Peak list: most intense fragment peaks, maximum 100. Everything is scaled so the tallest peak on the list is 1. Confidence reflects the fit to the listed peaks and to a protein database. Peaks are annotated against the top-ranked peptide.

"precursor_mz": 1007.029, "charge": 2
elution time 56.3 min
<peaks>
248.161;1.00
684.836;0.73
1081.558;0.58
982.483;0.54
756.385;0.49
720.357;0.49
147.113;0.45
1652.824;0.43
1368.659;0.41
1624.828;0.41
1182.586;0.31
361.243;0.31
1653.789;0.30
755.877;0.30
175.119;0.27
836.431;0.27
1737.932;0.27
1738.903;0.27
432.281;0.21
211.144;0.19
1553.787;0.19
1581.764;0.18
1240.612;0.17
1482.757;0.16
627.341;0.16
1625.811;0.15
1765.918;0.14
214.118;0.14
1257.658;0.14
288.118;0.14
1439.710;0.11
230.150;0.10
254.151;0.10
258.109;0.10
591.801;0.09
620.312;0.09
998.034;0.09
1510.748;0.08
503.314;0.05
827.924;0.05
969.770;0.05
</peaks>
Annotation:
147.113  y(1)
248.161  y(2)
361.243  y(3)
432.281  y(4)
503.314  y(5)
1257.658  y(13)
836.431  y(16)++
627.341  b(5)
756.385  b(6)
982.483  b(8)
1081.558  b(9)
1182.586  b(10)
591.801  b(10)++
620.312  b(11)++
1368.659  b(12)
684.836  b(12)++
1439.710  b(13)
720.357  b(13)++
1510.748  b(14)
755.877  b(14)++
1581.764  b(15)
1652.824  b(16)
1765.918  b(17)
230.150  y(2)-H2O
827.924  y(16)-NH3++
1553.787  a(15)
998.034  parent-H2O++
214.118  internal AAA
258.109  internal GEA
288.118  internal TGE
Top candidate: LLDEREPEVTGEAAAALTK (0.99)
Modified residues: none
Calculated mass: 2012.0426 Da
Matched intensity: 78%
Cleavages seen: 14 of 18
Observed mass: 2012.043 Da
Order not fixed by the main ion series: L1-D3, E4-R5, P7-E8

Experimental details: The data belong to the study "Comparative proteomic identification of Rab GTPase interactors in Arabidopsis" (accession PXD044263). The biological material was derived from Arabidopsis thaliana. The sample: strain: Col-0; material: roots; treatment: naphthyl acetic acid; dose: 5 µM; time: 3 days after treatment (17 days growth); medium: 0.3x Murashige and Skoog, 1% sucrose, liquid; extract: anti-GFP co-immunoprecipitation of crosslinked microsomes. The digestion used trypsin. The measurements were made on Q Exactive.